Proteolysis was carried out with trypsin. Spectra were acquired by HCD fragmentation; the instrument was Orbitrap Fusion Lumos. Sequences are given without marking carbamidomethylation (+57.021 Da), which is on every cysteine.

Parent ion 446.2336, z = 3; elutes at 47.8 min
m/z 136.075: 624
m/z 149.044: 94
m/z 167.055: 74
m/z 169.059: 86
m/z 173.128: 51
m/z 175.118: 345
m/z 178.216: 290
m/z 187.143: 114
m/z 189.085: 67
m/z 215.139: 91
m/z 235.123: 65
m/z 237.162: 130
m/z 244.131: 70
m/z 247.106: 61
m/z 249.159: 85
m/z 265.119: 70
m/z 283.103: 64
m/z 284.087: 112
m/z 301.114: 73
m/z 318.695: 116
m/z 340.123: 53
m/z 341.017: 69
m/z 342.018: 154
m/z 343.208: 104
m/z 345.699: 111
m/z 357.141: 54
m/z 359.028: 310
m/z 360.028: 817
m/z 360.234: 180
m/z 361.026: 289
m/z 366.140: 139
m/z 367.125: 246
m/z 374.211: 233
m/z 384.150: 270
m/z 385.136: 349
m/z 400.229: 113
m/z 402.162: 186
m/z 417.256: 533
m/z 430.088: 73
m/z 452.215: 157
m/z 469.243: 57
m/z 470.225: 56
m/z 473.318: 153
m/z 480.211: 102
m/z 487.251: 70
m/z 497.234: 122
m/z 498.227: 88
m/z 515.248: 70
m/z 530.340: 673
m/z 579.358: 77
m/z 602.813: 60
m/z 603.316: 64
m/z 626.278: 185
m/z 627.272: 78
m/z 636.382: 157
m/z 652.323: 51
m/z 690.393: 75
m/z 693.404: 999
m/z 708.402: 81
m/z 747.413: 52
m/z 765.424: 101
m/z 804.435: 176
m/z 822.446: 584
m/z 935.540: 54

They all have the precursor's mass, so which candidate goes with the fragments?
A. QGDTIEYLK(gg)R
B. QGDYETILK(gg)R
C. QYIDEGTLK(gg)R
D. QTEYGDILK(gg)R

A (QGDTIEYLK(gg)R). b and y ions that find a matching peak: 8 for A, 4 for B, 3 for C and 3 for D.

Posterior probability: 99%
Fragment annotation:
mz,ion
175.118,y(1)
417.256,y(2)
530.340,y(3)
693.404,y(4)
822.446,y(5)
301.114,b(3)
402.162,b(4)
515.248,b(5)
400.229,y(2)-NH3
804.435,y(5)-H2O
169.059,b(2)-NH3
283.103,b(3)-H2O
284.087,b(3)-NH3
384.150,b(4)-H2O
385.136,b(4)-NH3
497.234,b(5)-H2O
626.278,b(6)-H2O
487.251,a(5)
187.143,int TI-CO
215.139,int TI
136.075,imm(Y)